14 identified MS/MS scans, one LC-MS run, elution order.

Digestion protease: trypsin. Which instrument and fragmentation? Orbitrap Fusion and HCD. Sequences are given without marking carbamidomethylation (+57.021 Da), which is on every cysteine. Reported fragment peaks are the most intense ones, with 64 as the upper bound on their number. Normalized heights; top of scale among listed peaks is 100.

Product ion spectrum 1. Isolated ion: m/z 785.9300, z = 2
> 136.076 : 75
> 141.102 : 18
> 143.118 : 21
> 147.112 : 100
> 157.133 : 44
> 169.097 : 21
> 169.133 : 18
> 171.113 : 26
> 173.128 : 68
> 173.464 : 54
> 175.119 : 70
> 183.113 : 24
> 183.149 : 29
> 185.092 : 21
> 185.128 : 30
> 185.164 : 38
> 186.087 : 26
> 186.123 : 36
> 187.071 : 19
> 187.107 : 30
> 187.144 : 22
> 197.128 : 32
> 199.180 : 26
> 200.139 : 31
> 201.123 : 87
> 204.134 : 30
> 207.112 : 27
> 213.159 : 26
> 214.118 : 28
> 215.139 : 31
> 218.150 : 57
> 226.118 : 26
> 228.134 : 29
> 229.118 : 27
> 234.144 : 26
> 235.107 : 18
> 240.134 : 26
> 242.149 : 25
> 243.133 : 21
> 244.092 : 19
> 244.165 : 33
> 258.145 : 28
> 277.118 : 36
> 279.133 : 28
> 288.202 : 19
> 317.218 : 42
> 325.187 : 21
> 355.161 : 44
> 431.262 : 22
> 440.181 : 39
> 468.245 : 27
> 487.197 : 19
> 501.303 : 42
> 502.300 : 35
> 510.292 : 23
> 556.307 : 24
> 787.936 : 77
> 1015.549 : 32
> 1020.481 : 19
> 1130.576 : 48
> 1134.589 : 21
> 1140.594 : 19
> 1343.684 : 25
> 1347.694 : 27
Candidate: KVNVDGTQNIANVAK
Confidence in the match: near certain
Runners-up: none
PTMs: none
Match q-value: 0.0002
Peaks accounted for: 147.112 (y(1)); 200.139 (y(2)-H2O); 201.123 (y(2)-NH3); 218.150 (y(2)); 317.218 (y(3)); 325.187 (b(3)-NH3); 431.262 (y(4)); 502.300 (y(5)); 556.307 (b(5)); 1015.549 (y(10)); 1130.576 (y(11)); 1140.594 (b(11)); 1343.684 (y(13))

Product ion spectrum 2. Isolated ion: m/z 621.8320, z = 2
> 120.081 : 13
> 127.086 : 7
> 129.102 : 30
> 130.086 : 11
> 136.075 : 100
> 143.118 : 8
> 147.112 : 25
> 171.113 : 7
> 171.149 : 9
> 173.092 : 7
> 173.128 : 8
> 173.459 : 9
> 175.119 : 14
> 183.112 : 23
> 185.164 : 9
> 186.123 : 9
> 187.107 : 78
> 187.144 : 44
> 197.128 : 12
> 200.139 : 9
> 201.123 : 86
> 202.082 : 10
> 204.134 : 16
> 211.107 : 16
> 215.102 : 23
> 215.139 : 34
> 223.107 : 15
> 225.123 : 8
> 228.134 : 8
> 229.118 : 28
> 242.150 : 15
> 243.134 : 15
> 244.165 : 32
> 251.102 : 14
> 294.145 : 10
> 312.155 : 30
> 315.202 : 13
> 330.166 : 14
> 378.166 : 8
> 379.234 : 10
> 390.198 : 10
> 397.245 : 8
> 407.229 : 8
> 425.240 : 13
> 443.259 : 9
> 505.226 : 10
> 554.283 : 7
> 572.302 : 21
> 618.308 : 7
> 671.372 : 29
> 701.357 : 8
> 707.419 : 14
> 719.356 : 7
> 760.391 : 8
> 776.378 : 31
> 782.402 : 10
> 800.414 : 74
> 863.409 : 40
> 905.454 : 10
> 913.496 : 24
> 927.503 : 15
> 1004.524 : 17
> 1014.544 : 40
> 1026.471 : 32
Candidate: EVTIEVEQAPK
Confidence in the match: near certain
Runners-up: none
PTMs: none
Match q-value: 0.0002
Peaks accounted for: 129.102 (y(1)-H2O); 130.086 (y(1)-NH3); 147.112 (y(1)); 201.123 (a(2)); 211.107 (b(2)-H2O); 229.118 (b(2)); 244.165 (y(2)); 312.155 (b(3)-H2O); 315.202 (y(3)); 330.166 (b(3)); 425.240 (b(4)-H2O); 554.283 (b(5)-H2O); 913.496 (y(8)); 1014.544 (y(9))

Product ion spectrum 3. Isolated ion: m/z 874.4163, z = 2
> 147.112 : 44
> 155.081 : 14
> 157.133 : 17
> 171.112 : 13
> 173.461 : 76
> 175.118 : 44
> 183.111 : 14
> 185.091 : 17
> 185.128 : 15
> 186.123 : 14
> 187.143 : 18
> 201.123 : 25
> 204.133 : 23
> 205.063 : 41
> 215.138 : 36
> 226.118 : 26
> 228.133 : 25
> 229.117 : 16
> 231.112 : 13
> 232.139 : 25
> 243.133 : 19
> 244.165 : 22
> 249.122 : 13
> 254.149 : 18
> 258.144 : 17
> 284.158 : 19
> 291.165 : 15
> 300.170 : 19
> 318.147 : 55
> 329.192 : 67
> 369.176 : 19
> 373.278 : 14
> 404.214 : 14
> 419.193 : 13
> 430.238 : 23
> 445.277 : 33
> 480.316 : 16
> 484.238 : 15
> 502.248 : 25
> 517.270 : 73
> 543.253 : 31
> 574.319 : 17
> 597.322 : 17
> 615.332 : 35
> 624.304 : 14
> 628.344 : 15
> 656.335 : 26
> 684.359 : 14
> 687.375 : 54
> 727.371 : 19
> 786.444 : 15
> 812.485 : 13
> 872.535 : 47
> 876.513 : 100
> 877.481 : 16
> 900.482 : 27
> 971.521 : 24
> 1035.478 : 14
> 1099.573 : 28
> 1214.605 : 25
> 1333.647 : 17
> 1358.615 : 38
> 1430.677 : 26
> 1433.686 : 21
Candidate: M[Oxidation]GLTDDQANVAVSTPGR
Confidence in the match: near certain
Runners-up: none
PTMs: oxidation on M1
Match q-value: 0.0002
Peaks accounted for: 175.118 (y(1)); 205.063 (b(2)); 232.139 (y(2)); 254.149 (b(3)-CH4SO); 258.144 (int AVS); 318.147 (b(3)); 329.192 (y(3)); 419.193 (b(4)); 430.238 (y(4)); 517.270 (y(5)); 687.375 (y(7)); 786.444 (y(8)); 900.482 (y(9)); 971.521 (y(10)); 1099.573 (y(11)); 1214.605 (y(12)); 1430.677 (y(14))

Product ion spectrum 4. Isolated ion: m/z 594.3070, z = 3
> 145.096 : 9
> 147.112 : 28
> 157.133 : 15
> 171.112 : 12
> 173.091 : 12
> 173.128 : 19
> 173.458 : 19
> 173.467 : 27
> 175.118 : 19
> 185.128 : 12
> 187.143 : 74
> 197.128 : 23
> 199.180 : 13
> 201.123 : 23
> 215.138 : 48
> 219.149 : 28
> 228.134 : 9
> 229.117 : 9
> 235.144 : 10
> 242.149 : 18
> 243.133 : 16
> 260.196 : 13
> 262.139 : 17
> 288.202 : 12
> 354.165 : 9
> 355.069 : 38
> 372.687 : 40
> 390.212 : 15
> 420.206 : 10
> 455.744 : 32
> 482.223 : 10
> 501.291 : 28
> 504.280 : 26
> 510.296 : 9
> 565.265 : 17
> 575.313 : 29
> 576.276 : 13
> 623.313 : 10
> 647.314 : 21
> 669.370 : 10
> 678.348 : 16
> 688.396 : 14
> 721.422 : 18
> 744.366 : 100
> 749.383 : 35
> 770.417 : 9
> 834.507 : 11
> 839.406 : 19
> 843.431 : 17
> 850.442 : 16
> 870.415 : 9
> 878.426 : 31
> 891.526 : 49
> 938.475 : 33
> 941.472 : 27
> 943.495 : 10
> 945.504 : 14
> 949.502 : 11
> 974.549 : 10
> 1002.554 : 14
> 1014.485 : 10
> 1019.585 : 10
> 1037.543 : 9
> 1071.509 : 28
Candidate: VGIIGHM[Oxidation]DVVPAGEGWK
Confidence in the match: very likely
Runners-up: none
PTMs: oxidation on M7
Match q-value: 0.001
Peaks accounted for: 147.112 (y(1)); 372.687 (y(7)++); 390.212 (y(3)); 420.206 (b(8)++); 576.276 (y(5)); 647.314 (y(6)); 744.366 (y(7)); 839.406 (b(8)); 843.431 (y(8)); 938.475 (b(9)); 1037.543 (b(10))

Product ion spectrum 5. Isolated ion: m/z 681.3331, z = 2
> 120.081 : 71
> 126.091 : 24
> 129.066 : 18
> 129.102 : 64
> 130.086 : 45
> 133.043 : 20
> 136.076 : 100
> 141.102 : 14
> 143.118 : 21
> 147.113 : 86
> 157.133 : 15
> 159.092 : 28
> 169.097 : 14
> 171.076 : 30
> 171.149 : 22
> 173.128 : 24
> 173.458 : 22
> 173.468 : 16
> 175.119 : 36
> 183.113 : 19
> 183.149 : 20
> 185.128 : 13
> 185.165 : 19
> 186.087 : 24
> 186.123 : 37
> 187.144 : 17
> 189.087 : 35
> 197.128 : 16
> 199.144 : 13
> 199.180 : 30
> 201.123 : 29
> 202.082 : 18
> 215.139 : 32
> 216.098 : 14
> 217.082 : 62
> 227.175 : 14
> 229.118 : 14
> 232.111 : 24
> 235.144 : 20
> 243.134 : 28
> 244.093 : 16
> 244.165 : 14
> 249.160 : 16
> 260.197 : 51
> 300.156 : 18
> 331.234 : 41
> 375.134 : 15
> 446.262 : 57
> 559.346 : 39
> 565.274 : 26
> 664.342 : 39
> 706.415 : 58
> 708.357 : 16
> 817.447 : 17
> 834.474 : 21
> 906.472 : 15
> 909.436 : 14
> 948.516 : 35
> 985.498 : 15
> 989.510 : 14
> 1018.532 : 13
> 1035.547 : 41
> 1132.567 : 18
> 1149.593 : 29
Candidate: [Gln->pyro-Glu]-QVLENNEYELK
Confidence in the match: very likely
Runners-up: none
PTMs: cyclisation to pyroglutamate on the N-terminus
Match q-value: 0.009
Peaks accounted for: 129.102 (y(1)-H2O); 130.086 (y(1)-NH3); 136.076 (Imm-Y); 147.113 (y(1)); 183.113 (a(2)); 260.197 (y(2)); 909.436 (y(7))

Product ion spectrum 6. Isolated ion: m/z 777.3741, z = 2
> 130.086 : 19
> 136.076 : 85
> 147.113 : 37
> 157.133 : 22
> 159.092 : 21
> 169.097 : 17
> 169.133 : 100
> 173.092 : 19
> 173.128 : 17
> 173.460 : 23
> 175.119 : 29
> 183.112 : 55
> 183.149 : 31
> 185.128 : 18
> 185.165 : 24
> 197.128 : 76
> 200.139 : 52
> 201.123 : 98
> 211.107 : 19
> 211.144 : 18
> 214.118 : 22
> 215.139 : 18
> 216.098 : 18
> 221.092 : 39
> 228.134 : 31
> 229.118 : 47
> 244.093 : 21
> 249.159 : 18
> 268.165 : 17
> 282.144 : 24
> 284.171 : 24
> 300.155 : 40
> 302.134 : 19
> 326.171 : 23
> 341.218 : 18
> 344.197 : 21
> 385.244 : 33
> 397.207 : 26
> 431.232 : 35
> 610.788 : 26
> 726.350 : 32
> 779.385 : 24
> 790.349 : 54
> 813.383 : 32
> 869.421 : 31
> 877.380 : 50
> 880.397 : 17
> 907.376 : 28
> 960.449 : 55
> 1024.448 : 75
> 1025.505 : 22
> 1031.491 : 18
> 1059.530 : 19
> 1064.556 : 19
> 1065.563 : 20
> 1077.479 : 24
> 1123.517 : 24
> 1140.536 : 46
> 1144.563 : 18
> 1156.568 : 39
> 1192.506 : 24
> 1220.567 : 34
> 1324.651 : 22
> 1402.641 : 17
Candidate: YGLPVFSPM[Oxidation]DAQGR
Confidence in the match: near certain
Runners-up: none
PTMs: oxidation on M9
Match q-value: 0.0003
Peaks accounted for: 136.076 (Imm-Y); 175.119 (y(1)); 221.092 (b(2)); 268.165 (int GLP); 344.197 (int PVF); 431.232 (b(4)); 610.788 (y(11)++); 726.350 (y(7)-CH4SO); 790.349 (y(7)); 813.383 (y(8)-CH4SO); 877.380 (y(8)); 960.449 (y(9)-CH4SO); 1024.448 (y(9)); 1123.517 (b(10)); 1156.568 (y(11)-CH4SO); 1220.567 (y(11))

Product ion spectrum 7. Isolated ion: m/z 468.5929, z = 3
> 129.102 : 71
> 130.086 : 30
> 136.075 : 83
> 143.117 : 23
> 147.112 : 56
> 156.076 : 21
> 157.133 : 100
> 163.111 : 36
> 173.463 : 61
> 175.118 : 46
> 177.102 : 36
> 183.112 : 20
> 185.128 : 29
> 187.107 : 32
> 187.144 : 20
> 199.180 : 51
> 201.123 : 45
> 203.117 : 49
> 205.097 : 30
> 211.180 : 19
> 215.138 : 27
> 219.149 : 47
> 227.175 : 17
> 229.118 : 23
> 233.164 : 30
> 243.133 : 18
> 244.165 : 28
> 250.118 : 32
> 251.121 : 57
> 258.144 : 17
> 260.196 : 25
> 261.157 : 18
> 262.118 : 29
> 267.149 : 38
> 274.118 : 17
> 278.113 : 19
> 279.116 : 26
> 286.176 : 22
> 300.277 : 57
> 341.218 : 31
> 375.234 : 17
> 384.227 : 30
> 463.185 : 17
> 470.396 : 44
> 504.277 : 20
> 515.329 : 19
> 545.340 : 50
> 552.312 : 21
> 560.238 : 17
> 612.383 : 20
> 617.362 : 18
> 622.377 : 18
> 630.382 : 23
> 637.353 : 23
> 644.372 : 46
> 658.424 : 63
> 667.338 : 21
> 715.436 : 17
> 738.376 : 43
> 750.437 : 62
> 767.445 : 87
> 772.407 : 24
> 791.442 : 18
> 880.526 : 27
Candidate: VFNYIHLLQEK
Confidence in the match: very likely
Runners-up: none
PTMs: none
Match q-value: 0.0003
Peaks accounted for: 129.102 (y(1)-H2O); 130.086 (y(1)-NH3); 136.075 (Imm-Y); 147.112 (y(1)); 219.149 (a(2)); 258.144 (y(2)-H2O); 384.227 (y(6)++); 612.383 (y(5)-H2O); 630.382 (y(5)); 767.445 (y(6)); 880.526 (y(7))

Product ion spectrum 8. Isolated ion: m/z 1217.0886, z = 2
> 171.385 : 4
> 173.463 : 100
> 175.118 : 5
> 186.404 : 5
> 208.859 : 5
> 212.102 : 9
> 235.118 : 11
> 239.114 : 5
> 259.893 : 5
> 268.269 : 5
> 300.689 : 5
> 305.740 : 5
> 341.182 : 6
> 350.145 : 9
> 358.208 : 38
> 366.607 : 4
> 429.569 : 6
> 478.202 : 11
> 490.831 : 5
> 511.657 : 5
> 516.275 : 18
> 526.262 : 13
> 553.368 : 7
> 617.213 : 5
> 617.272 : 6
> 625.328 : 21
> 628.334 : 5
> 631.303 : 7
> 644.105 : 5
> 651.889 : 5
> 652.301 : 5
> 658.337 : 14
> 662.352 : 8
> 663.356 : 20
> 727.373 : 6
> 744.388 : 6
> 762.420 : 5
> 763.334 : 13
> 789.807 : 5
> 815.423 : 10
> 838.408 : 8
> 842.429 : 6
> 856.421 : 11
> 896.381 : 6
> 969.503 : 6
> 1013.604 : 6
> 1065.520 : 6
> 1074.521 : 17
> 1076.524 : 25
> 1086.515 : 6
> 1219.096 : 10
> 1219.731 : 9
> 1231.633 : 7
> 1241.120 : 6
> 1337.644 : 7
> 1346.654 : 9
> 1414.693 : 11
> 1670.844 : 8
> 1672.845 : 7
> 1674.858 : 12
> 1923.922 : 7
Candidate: GLDPHDQPNIDATMIALDGTPNK
Confidence in the match: very likely
Runners-up: none
PTMs: none
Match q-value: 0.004
Peaks accounted for: 341.182 (y(3)-NH3); 350.145 (int DPH); 358.208 (y(3)); 478.202 (int PHDQ); 516.275 (y(5)); 617.272 (b(6)-H2O); 631.303 (y(6)); 744.388 (y(7)); 763.334 (b(7)); 815.423 (y(8)); 1065.520 (y(20)-H2O++); 1074.521 (y(20)++); 1231.633 (y(12)); 1346.654 (y(13)); 1670.844 (y(16))

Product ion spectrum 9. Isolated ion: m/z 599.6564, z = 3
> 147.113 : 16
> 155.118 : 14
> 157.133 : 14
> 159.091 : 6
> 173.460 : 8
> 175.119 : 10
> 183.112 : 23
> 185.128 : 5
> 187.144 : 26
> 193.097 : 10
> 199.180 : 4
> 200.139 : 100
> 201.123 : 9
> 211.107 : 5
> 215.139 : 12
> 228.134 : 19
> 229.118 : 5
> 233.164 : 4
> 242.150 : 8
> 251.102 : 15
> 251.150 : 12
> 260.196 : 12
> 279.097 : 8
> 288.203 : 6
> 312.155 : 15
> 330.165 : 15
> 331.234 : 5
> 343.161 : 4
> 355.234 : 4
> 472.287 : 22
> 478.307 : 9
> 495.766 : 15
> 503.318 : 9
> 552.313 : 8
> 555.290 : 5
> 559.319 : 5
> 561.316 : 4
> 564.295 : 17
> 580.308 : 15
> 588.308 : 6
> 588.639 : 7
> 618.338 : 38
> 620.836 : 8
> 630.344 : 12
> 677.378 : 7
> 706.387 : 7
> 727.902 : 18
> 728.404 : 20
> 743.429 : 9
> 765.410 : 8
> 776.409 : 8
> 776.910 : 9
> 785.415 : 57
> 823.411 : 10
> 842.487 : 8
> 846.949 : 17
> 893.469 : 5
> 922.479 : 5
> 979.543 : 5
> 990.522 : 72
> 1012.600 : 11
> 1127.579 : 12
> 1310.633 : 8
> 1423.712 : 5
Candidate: NLDTLLHPQFDATALK
Confidence in the match: near certain
Runners-up: none
PTMs: none
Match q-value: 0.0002
Peaks accounted for: 147.113 (y(1)); 157.133 (int AL-CO); 185.128 (int AL); 187.144 (int TL-CO); 200.139 (a(2)); 201.123 (int LD-CO); 211.107 (b(2)-NH3); 215.139 (int TL); 228.134 (b(2)); 229.118 (int LD); 251.150 (int LH); 260.196 (y(2)); 312.155 (int LDT-H2O); 330.165 (int LDT); 331.234 (y(3)); 343.161 (b(3)); 495.766 (y(9)++); 503.318 (y(5)); 555.290 (y(10)-H2O++); 564.295 (y(10)++); 618.338 (y(6)); 620.836 (y(11)++); 677.378 (y(12)++); 727.902 (y(13)++); 728.404 (y(13)++ iso1); 765.410 (y(7)); 776.409 (y(14)-H2O++); 776.910 (y(14)-H2O++ iso1); 785.415 (y(14)++); 893.469 (y(8)); 990.522 (y(9)); 1127.579 (y(10))

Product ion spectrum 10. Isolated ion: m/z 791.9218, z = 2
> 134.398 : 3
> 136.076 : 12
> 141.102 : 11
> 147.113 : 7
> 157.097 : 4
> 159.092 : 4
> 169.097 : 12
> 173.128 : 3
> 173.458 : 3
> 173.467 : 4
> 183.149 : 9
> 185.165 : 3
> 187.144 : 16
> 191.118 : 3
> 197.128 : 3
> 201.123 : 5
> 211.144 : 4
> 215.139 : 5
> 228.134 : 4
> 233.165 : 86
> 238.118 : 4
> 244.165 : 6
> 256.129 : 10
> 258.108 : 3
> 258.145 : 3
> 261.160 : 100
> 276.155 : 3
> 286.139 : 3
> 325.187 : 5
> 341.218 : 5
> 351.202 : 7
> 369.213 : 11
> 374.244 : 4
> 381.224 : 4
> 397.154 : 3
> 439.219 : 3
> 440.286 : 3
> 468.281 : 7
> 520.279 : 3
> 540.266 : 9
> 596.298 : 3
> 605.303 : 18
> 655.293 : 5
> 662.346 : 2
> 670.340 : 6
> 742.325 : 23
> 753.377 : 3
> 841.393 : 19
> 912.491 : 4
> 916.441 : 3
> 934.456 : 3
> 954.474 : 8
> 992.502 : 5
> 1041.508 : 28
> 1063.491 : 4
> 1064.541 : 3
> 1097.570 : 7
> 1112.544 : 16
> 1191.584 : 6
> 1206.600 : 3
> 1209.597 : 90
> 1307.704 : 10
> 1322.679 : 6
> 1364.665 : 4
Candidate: IFIPASLVSDTYEK
Confidence in the match: near certain
Runners-up: none
PTMs: none
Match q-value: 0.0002
Peaks accounted for: 136.076 (Imm-Y); 141.102 (int PA-CO); 147.113 (y(1)); 169.097 (int PA); 173.128 (int SL-CO); 183.149 (int IP-CO); 201.123 (int SL); 211.144 (int IP); 233.165 (a(2)); 238.118 (int PAS-H2O); 256.129 (int PAS); 258.145 (y(2)-H2O); 261.160 (b(2)); 276.155 (y(2)); 369.213 (int IPAS); 374.244 (b(3)); 439.219 (y(3)); 468.281 (int PASLV); 540.266 (y(4)); 596.298 (y(11)-H2O++); 605.303 (y(11)++); 655.293 (y(5)); 742.325 (y(6)); 841.393 (y(7)); 954.474 (y(8)); 1041.508 (y(9)); 1112.544 (y(10)); 1191.584 (y(11)-H2O); 1209.597 (y(11)); 1322.679 (y(12))

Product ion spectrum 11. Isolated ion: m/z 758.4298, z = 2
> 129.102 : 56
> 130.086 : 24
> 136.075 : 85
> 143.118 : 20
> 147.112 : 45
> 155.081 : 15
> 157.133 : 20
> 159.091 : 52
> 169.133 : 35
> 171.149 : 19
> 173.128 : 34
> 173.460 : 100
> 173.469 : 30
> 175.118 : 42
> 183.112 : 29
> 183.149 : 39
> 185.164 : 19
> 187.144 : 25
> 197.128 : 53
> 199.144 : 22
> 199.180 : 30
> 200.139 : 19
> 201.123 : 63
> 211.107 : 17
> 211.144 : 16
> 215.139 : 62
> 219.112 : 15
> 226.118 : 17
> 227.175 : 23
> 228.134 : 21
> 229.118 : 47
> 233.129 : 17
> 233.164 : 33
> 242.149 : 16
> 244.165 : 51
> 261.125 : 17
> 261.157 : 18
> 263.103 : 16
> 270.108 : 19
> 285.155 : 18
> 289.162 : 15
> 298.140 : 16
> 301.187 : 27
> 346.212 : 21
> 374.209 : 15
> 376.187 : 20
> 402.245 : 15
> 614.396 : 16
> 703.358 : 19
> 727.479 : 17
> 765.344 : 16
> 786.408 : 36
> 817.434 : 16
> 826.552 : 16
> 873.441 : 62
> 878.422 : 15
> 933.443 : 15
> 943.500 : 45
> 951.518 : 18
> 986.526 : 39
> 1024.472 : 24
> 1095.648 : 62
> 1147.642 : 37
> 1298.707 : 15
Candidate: VVFALLSGTGPDALR
Confidence in the match: very likely
Runners-up: none
PTMs: none
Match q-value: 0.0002
Peaks accounted for: 171.149 (a(2)); 175.118 (y(1)); 199.144 (b(2)); 346.212 (b(3)); 786.408 (y(8)); 873.441 (y(9)); 986.526 (y(10))

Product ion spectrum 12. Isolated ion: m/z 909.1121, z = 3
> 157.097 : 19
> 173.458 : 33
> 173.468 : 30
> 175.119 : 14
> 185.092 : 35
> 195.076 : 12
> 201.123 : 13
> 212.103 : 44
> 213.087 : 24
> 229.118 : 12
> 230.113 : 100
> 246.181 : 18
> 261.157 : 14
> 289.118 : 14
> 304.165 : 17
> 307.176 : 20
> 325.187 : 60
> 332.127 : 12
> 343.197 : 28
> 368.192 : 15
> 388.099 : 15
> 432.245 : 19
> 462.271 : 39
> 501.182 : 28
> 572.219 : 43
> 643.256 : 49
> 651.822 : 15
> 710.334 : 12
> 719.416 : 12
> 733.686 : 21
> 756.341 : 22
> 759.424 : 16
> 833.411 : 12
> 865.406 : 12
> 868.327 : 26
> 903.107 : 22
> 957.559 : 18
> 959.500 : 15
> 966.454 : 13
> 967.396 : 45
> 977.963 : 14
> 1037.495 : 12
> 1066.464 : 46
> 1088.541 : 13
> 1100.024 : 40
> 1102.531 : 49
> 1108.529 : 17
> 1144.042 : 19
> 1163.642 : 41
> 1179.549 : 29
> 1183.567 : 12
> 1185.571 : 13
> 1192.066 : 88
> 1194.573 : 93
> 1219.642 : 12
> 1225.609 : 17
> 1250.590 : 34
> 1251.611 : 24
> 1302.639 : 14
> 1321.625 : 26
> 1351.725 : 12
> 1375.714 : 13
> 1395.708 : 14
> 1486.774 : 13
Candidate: QTLPSPFEEATEGLHEGDIIEGEVK
Confidence in the match: very likely
Runners-up: none
PTMs: none
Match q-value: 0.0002
Peaks accounted for: 212.103 (b(2)-H2O); 213.087 (b(2)-NH3); 230.113 (b(2)); 246.181 (y(2)); 325.187 (b(3)-H2O); 343.197 (b(3)); 432.245 (y(4)); 903.107 (prec-H2O+++); 959.500 (y(9)); 977.963 (y(18)++); 1088.541 (y(10)); 1100.024 (y(20)++); 1183.567 (b(11)-H2O); 1192.066 (y(22)++); 1225.609 (y(11)); 1395.708 (y(13))

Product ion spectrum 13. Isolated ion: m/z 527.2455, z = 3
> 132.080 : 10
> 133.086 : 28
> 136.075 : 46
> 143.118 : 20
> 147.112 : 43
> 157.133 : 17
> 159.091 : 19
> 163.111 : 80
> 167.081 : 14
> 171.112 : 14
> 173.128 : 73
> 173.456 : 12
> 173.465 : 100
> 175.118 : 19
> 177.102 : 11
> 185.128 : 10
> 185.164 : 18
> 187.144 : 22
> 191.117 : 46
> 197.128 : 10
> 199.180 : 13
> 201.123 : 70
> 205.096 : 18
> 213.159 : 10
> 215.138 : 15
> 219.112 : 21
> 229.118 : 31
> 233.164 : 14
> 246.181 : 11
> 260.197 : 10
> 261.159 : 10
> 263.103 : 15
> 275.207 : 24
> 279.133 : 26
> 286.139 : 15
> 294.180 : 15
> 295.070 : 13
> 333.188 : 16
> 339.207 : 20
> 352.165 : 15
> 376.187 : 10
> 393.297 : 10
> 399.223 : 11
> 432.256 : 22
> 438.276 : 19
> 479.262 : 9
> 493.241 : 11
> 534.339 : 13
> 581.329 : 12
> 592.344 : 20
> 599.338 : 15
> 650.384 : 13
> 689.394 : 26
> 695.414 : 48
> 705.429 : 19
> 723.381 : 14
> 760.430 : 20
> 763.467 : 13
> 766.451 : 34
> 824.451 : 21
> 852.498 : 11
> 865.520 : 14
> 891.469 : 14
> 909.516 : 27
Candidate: FAFDNFDWFDKK
Confidence in the match: very likely
Runners-up: none
PTMs: none
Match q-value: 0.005
Peaks accounted for: 147.112 (y(1)); 159.091 (Imm-W); 191.117 (a(2)); 219.112 (b(2)); 275.207 (y(2)); 493.241 (y(7)++); 723.381 (y(5))

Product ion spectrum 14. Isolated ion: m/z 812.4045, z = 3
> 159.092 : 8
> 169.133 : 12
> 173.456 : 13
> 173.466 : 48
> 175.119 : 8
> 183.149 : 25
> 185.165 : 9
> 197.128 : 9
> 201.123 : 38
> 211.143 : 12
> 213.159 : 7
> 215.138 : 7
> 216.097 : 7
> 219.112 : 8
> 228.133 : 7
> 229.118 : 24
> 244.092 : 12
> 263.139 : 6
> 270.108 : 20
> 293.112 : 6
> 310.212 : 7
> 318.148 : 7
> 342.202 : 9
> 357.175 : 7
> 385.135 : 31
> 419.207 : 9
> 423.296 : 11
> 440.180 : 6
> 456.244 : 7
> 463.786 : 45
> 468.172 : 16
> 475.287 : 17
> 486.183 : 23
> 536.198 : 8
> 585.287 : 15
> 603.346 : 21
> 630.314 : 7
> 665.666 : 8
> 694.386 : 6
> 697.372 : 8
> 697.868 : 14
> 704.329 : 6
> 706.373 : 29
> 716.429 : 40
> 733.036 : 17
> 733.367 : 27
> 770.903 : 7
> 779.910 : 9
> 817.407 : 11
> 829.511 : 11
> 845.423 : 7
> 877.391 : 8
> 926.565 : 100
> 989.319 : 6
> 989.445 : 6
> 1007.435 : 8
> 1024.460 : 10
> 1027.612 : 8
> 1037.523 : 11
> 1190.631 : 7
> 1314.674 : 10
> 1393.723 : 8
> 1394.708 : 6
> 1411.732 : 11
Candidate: DLLNEYEFPGDDTPIIQGSALK
Confidence in the match: near certain
Runners-up: none
PTMs: none
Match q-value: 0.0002
Peaks accounted for: 183.149 (int PI-CO); 201.123 (a(2)); 211.143 (int PI); 216.097 (int GSA); 228.133 (int LN); 229.118 (b(2)); 244.092 (int NE); 270.108 (int PGD); 293.112 (int EY); 342.202 (b(3)); 357.175 (int LNE); 385.135 (int PGDD); 440.180 (int YEF); 456.244 (b(4)); 463.786 (y(9)++); 475.287 (y(5)); 486.183 (int PGDDT); 536.198 (int NEYE); 585.287 (b(5)); 603.346 (y(6)); 697.372 (y(14)-H2O++); 697.868 (y(14)-H2O++ iso1); 706.373 (y(14)++); 716.429 (y(7)); 770.903 (y(15)-H2O++); 779.910 (y(15)++); 829.511 (y(8)); 877.391 (b(7)); 926.565 (y(9)); 1007.435 (b(8)-NH3); 1024.460 (b(8)); 1027.612 (y(10)); 1393.723 (y(14)-H2O); 1394.708 (y(14)-NH3); 1411.732 (y(14))